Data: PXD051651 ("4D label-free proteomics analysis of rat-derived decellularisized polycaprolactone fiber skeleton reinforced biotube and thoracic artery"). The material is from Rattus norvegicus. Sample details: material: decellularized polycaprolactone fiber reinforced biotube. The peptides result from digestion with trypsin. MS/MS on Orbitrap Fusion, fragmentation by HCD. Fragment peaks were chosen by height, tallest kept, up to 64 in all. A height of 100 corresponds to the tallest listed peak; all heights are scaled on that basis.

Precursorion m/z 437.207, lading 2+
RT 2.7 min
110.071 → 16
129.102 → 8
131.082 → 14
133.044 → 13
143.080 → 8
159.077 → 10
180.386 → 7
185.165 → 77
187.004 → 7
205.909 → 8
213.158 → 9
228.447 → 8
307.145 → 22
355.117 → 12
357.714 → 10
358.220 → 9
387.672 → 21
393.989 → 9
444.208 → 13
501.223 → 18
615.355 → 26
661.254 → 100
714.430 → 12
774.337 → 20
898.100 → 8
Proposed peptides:
- VIC[Carbamidomethyl]GHC[Carbamidomethyl]K [0.99]
Mods: carbamidomethylation on C3 and carbamidomethylation on C6
Calculated monoisotopic mass: 872.3997 Da
Explained intensity: 68%
Bond coverage: 4 of 6
Organism: Rattus norvegicus
Precursor neutral mass: 872.399 Da
Order taken from the database: G4-H5, C6-K7
Peaks accounted for:
110.071 → 16 immonium H
129.102 → 8 y_1-18
131.082 → 14 ?
133.044 → 13 immonium C(cam)
143.080 → 8 ?
159.077 → 10 ?
180.386 → 7 ?
185.165 → 77 a_2
187.004 → 7 ?
205.909 → 8 ?
213.158 → 9 b_2
228.447 → 8 ?
307.145 → 22 y_2
355.117 → 12 int(C[Carbamidomethyl]GH)
357.714 → 10 ?
358.220 → 9 ?
387.672 → 21 y_6^2+
393.989 → 9 ?
444.208 → 13 ?
501.223 → 18 y_4
615.355 → 26 ?
661.254 → 100 y_5
714.430 → 12 ?
774.337 → 20 y_6
898.100 → 8 ?